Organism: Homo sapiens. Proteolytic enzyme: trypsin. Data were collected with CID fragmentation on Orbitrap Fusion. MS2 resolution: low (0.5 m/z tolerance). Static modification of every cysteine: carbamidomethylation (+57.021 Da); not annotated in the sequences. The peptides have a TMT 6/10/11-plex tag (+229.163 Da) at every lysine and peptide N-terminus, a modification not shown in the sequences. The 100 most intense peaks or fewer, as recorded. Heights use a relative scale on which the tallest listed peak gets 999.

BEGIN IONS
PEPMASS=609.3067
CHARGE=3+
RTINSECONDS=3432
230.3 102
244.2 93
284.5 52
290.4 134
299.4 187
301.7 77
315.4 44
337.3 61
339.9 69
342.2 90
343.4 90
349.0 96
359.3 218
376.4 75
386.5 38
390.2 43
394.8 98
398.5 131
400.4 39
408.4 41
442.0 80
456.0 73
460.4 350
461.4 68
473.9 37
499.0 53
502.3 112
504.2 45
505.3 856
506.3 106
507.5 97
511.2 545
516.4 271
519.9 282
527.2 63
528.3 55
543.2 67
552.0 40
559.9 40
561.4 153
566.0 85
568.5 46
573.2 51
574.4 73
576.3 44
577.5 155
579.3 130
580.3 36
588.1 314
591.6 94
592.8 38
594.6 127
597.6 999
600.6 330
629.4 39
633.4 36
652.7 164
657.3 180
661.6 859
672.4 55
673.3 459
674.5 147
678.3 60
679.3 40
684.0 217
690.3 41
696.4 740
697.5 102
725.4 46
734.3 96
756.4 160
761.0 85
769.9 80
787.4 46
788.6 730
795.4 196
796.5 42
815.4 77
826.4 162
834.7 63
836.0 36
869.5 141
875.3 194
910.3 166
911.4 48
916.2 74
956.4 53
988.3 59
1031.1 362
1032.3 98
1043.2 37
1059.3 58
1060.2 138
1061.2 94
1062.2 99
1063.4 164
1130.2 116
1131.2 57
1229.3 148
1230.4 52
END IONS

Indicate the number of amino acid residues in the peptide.
Its length is 14 residues.

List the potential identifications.
CDPADQDVVHTALR
Confidence: 99%

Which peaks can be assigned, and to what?
y5++ at 299.4 | y3-NH3 at 342.2 | y6++ at 349.0 | y3 at 359.3 | b1 at 390.2 | y7++ at 398.5 | y8++ at 456.0 | y4 at 460.4 | y4 iso1 at 461.4 | b2 at 505.3 | b2 iso1 at 506.3 | b7++ at 516.4 | y9++ at 519.9 | b8++ at 566.0 | a3 at 574.4 | y10++ at 577.5 | y5-H2O at 579.3 | y5 at 597.6 | y12++ at 661.6 | b4 at 673.3 | y6-H2O at 678.3 | b10++ at 684.0 | y6 at 696.4 | y6 iso1 at 697.5 | b11++ at 734.3 | b12-H2O++ at 761.0 | b12++ at 769.9 | b5 at 788.6 | y7 at 795.4 | y7 iso1 at 796.5 | b13++ at 826.4

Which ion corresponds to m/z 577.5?
The m/z 577.5 peak is y10++, meaning the last 10 residues (DQDVVHTALR), charge 2+.